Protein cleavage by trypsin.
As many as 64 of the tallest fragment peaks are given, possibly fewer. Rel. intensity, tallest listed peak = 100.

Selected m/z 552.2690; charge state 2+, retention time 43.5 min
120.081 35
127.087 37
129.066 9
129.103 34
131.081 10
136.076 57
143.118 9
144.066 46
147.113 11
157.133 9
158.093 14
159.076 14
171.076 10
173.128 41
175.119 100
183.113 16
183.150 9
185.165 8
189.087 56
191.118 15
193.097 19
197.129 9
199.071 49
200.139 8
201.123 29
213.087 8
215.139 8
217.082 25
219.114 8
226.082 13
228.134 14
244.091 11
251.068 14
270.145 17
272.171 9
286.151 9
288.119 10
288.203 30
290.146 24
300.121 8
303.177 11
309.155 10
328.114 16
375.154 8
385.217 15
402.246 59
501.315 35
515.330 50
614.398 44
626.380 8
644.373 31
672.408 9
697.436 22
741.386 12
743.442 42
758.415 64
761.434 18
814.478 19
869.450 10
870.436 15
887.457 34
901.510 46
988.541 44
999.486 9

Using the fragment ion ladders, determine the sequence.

The neutral mass is 1102.523 Da for the 2+ precursor at m/z 552.2690.

The y series goes from the C-terminus, and its starting value is water plus a proton (19.018):
y1 175.119: +156.101 = R
y2 288.203: +113.084 = L/I
y3 402.246: +114.043 = N
y4 515.330: +113.084 = L/I
y5 644.373: +129.043 = E
y6 758.415: +114.042 = N
y7 887.457: +129.042 = E
From: last y ion; to: whole peptide (MH+); difference: 216.07 = a mass that would fit C + L/I, or D + T, or E + S

These steps get as far as [gap 216.07]ENELNLR, leaving the gaps open. L is written for L/I.

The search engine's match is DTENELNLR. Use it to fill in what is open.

Gap 216.07 -> DT (216.075)
Total: 1102.525 Da calculated, 1102.523 Da from the precursor.

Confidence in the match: very strong
Fragment matches: y(1) (175.12); y(6) (758.42); y(3) (402.25); a(2) (189.09); y(4) (515.33); b(2)-H2O (199.07); y(7) (887.46); y(5) (644.37); y(2) (288.20); b(2) (217.08); b(3)-H2O (328.11); y(3)-NH3 (385.22); y(7)-NH3 (870.44); y(1)-NH3 (158.09); y(6)-NH3 (741.39); y(7)-H2O (869.45)